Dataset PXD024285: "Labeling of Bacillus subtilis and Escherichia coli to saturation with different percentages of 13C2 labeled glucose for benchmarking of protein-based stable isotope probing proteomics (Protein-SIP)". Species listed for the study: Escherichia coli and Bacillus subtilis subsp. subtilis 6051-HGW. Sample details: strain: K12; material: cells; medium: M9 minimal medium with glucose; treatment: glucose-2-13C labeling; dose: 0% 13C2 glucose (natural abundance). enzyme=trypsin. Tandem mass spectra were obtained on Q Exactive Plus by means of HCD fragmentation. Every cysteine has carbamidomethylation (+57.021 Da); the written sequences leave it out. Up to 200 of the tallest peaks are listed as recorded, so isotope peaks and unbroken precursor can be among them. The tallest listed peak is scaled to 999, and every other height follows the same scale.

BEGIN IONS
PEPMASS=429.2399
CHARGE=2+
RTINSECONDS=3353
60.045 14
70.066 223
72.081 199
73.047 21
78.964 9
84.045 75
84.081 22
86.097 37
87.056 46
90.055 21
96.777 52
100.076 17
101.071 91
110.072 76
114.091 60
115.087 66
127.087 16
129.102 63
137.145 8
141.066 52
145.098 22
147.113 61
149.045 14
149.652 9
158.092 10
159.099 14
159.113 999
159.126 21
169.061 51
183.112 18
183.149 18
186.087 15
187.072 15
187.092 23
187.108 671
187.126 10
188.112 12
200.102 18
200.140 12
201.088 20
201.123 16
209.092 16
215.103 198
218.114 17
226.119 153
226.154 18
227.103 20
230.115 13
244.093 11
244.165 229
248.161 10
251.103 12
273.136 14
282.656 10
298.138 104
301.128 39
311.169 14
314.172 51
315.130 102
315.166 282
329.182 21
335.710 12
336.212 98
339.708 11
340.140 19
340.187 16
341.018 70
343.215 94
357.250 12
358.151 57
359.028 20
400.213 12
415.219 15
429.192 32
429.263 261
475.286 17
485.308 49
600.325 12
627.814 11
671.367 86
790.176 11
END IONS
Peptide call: SVADQLPK [99%]
Molecular formula: C37H64N10O13
Explained intensity: 55%
Cleavages seen: 5 of 7
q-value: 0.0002
Protein: D-cysteine desulfhydrase (dcyD, Q8XBC7)
Protein positions: 223-230
Order not fixed by the main ion series: S1-V2, A3-D4
Peak assignments: 60.045 [a1]; 70.066 [P immonium]; 72.081 [V immonium]; 84.045 [Q-NH3 immonium]; 84.081 [K-NH3 immonium]; 86.097 [L/I immonium]; 101.071 [Q immonium]; 129.102 [y1-H2O]; 147.113 [y1]; 159.113 [a2]; 187.072 [int. AD]; 187.108 [b2]; 188.112 [b2 M+1]; 226.154 [y2-H2O]; 244.093 [int. DQ]; 244.165 [y2]; 315.130 [int. ADQ]; 357.250 [y3]; 485.308 [y4]; 671.367 [y6]